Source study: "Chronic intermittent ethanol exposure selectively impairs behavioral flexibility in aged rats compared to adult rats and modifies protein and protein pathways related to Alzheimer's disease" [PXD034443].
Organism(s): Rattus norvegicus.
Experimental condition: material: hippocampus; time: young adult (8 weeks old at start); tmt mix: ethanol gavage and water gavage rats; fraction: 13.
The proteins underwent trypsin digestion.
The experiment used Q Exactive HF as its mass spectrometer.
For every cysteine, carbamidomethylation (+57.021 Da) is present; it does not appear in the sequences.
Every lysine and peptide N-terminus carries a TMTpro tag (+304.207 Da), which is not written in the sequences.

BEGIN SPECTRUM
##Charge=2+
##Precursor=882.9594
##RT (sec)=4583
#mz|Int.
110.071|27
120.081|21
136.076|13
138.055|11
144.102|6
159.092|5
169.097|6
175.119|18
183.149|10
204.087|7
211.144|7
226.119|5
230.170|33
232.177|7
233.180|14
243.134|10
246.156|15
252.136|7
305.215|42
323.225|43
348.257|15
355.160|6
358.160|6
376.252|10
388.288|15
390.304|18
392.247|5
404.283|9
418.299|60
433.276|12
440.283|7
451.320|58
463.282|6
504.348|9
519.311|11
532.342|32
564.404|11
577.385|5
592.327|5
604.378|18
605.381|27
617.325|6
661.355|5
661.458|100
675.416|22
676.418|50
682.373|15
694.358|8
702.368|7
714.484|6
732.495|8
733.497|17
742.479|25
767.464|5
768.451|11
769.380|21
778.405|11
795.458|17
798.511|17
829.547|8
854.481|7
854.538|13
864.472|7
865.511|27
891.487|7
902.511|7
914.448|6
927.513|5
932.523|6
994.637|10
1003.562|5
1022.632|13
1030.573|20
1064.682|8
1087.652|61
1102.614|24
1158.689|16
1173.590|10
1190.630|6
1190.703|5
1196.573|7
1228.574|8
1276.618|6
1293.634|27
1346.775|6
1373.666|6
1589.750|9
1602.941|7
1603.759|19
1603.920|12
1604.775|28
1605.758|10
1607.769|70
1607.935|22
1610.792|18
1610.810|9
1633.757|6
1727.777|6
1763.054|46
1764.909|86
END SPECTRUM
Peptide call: SAEWLQEELEAR - 0.90
PTMs: only the fixed ones
Monoisotopic mass: 1763.9015 Da
Mass error: +1.6 ppm
Bond coverage: 8 of 11
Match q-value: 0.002
From protein: Dual specificity protein phosphatase 7 (Dusp7, Q63340)
Measured neutral mass: 1763.904 Da
Peaks accounted for:
159.092: imm W
175.119: y1
246.156: y2
305.215: cleaved tag
392.247: b1
463.282: b2
592.327: b3
617.325: y5
778.405: b4
891.487: b5
1173.590: y9
1373.666: y11
1764.909: parent